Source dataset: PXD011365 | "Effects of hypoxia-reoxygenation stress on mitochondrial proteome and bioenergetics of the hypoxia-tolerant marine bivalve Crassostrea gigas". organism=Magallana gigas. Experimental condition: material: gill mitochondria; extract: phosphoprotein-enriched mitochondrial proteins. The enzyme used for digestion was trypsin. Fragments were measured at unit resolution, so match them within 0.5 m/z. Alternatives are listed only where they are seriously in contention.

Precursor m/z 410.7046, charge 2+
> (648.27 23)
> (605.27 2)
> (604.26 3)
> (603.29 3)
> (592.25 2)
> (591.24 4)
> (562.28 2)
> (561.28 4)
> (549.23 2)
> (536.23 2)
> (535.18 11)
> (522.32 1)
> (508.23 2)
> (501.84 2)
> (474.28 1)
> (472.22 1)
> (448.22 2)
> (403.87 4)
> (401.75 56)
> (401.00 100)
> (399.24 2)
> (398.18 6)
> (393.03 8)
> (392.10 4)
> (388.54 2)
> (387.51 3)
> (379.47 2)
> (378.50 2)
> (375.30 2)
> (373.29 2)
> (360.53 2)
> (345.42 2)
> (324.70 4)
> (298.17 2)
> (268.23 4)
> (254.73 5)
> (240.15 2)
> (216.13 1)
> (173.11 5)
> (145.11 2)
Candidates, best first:
1. ATLSEDGK (98%)
Formula: C33H57N9O15 | Calculated mass: 819.3974 Da | Precursor error: -3.4 ppm
Peaks accounted for:
535.18: y5
648.27: y6
324.70: y6(2+)
173.11: b2
536.23: y5+i